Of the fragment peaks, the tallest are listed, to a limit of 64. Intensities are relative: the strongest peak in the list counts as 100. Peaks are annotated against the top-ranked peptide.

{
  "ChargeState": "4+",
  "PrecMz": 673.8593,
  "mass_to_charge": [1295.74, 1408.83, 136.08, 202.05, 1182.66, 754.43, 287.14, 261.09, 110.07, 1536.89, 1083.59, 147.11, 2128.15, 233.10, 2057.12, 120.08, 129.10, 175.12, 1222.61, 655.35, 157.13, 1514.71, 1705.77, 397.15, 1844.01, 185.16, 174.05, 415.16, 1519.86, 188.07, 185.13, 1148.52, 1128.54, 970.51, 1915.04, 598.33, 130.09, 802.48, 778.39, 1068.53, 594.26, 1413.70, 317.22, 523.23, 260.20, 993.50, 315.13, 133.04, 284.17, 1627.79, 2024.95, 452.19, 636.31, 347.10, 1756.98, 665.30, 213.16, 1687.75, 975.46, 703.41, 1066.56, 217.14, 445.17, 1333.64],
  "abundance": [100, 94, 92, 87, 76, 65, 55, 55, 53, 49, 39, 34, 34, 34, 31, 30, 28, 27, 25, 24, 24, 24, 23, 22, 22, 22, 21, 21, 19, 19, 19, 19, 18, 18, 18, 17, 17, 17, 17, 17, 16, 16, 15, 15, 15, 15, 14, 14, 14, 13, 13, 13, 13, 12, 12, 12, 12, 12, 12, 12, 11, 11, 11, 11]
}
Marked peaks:
* 175.12 = y1
* 598.33 = y6
* 754.43 = y7
* 970.51 = y9
* 1083.59 = y10
* 1182.66 = y11
* 1295.74 = y12
* 1408.83 = y13
* 1536.89 = y14
* 1756.98 = y16
* 1844.01 = y17
* 1915.04 = y18
* 2057.12 = y20
* 2128.15 = y21
* 185.13 = b2
* 636.31 = b7
* 778.39 = b9
* 1066.56 = y10-NH3
* 1519.86 = y14-NH3
* 975.46 = b12-H2O
* 157.13 = a2
* 185.16 = LV-CO internal
* 213.16 = LV internal
* 110.07 = Imm-H
* 136.08 = Imm-Y
Call: IAGDAHAAAASGYQLLVLTDRPAGPTR
Probability: 99%
PTMs: none
Elemental formula: C117H190N36O37
Matched intensity: 51%
Backbone bonds with an ion: 15 of 26
Measured neutral mass: 2691.408 Da
Stretches of unproven order: I1-A2, G3-H6, G12-Y13, T19-D20, P22-T26

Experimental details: Species in the dataset: Spodoptera frugiperda and Trichoplusia ni. Peptides were generated by digestion with trypsin. The software merged each recognised isotope cluster into one peak at charge 1.